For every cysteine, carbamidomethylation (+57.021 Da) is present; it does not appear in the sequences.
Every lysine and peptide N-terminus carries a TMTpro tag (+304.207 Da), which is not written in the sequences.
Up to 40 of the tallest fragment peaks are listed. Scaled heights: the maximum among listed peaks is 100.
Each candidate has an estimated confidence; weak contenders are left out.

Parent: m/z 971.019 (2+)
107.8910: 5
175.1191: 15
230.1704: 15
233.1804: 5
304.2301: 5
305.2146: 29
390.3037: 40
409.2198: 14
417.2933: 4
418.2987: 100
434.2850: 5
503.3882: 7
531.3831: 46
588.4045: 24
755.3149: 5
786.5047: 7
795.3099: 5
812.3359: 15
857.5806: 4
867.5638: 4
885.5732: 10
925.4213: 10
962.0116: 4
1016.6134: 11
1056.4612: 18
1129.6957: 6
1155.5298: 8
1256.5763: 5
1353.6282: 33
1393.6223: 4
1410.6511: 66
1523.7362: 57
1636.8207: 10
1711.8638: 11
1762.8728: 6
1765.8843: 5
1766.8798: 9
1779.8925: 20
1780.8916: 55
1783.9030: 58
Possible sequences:
1. LLGPTVMLGGCEFSR: very high, 99%
Modified residues: only the fixed ones
Calculated monoisotopic mass: 1940.0184 Da
Share of listed intensity explained: 72%
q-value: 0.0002
From protein: Protein KRI1 homolog (KRI1, Q8N9T8)
Neutral mass: 1940.023 Da
Fragment matches:
107.8910: 5 (n/a)
175.1191: 15 (y1)
230.1704: 15 (n/a)
233.1804: 5 (n/a)
304.2301: 5 (n/a)
305.2146: 29 (whole tag)
390.3037: 40 (a1)
409.2198: 14 (y3)
417.2933: 4 (n/a)
418.2987: 100 (b1)
434.2850: 5 (n/a)
503.3882: 7 (a2)
531.3831: 46 (b2)
588.4045: 24 (b3)
755.3149: 5 (y6)
786.5047: 7 (b5)
795.3099: 5 (y7-NH3)
812.3359: 15 (y7)
857.5806: 4 (a6)
867.5638: 4 (b6-H2O)
885.5732: 10 (b6)
925.4213: 10 (y8)
962.0116: 4 (precursor-H2O 2+)
1016.6134: 11 (b7)
1056.4612: 18 (y9)
1129.6957: 6 (b8)
1155.5298: 8 (y10)
1256.5763: 5 (y11)
1353.6282: 33 (y12)
1393.6223: 4 (y13-NH3)
1410.6511: 66 (y13)
1523.7362: 57 (y14)
1636.8207: 10 (n/a)
1711.8638: 11 (n/a)
1762.8728: 6 (n/a)
1765.8843: 5 (n/a)
1766.8798: 9 (n/a)
1779.8925: 20 (n/a)
1780.8916: 55 (n/a)
1783.9030: 58 (n/a)

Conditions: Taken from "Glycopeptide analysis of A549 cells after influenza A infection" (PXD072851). Experimental condition: organism: Homo sapiens; influenza A virus; strain: A549; material: cells; fraction: F13. Enzyme used for proteolysis: trypsin. The fragmentation method was HCD.